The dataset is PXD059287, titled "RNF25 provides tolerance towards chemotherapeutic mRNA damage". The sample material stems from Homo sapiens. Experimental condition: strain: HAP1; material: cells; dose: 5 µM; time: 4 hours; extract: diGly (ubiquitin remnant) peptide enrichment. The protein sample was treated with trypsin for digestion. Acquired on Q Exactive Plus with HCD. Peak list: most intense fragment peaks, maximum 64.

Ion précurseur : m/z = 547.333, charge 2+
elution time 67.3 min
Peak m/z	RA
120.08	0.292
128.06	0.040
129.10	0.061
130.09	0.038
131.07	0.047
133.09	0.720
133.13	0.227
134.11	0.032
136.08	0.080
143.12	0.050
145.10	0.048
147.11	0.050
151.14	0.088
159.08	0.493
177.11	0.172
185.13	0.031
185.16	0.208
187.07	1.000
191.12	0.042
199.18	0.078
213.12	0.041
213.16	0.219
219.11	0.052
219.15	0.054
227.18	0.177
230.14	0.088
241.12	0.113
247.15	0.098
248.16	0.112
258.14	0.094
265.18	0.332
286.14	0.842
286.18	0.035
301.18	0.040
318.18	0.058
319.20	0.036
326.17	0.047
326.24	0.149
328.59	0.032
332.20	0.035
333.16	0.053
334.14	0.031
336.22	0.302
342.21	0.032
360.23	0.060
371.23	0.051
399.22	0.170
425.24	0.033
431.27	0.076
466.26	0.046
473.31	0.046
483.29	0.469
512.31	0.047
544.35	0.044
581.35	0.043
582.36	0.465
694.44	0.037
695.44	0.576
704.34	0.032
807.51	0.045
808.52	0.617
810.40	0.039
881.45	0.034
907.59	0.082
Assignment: DAVLLVFANK(+4)
Confidence: 99%
Alternative assignments: none found
Chemical formula: C51H80[2H]4N12O14 | Bond coverage: 8 of 9 | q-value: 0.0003 | Order taken from the database: D1-A2
Fragment ions: [(187.07, "b2"), (286.14, "b3"), (808.52, "y7"), (695.44, "y6"), (159.08, "a2"), (483.29, "y4"), (582.36, "y5"), (265.18, "y2"), (336.22, "y3"), (120.08, "Imm-F"), (133.13, "y1-H2O"), (213.16, "internal-VL"), (185.16, "internal-VL-CO"), (227.18, "internal-LL"), (399.22, "b4"), (326.24, "internal-VLL"), (248.16, "y2-NH3"), (247.15, "internal-VF"), (258.14, "a3"), (151.14, "y1"), (907.59, "y8"), (199.18, "internal-LL-CO"), (431.27, "internal-LVFA"), (360.23, "internal-LVF"), (318.18, "internal-VFA"), (219.15, "internal-VF-CO"), (333.16, "internal-FAN"), (219.11, "internal-FA"), (371.23, "a4"), (512.31, "b5"), (473.31, "internal-LLVF"), (466.26, "y4-NH3"), (191.12, "internal-FA-CO"), (319.20, "y3-NH3"), (134.11, "y1-NH3")]